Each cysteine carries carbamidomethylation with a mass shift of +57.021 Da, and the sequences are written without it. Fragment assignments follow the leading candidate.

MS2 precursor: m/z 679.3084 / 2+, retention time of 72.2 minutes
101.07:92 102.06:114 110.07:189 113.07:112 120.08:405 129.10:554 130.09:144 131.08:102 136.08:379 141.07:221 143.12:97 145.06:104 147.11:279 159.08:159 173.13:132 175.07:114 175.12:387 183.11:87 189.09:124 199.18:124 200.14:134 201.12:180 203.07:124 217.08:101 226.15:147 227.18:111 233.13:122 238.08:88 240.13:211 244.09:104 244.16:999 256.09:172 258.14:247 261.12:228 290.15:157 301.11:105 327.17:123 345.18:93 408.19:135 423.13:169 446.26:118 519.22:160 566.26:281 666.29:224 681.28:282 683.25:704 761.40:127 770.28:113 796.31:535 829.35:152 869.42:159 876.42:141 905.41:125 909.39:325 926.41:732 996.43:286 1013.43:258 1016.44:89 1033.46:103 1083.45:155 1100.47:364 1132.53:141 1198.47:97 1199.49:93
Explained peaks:
ion	m/z
y1	147.11
y2	244.16
y4	519.22
y5	666.29
y6	829.35
y7	926.41
y8	1013.43
y9	1100.47
b2	145.06
b3	258.14
b4	345.18
y1-H2O	129.10
y1-NH3	130.09
y2-H2O	226.15
b3-H2O	240.13
b4-H2O	327.17
internal IS-CO	173.13
internal SS	175.07
internal IS-H2O	183.11
internal IS	201.12
internal PY-CO	233.13
internal PY	261.12
internal PYF	408.19
internal FCD	423.13
internal PYFCD	683.25
imm. F	120.08
imm. Y	136.08
Call: SGISSPYFCDPK
Posterior probability: 0.99
PTMs: only the fixed ones
Elemental formula: C60H88N14O20S
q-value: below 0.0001
Protein match: CTSF (MEDL_63834, A0A8S3V3S1)
Position in protein: 515-526
Species: Mytilus edulis
Observed mass: 1356.602 Da
Residues whose order the peaks leave open: S1-G2, C9-D10

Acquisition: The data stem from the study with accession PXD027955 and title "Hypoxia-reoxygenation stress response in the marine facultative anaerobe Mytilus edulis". The biological source of the sample is Mytilus edulis. Experimental condition: material: digestive gland mitochondria; extract: phosphoprotein enrichment; treatment: normoxic control. Peptides were generated by digestion with trypsin. The data come from Q Exactive.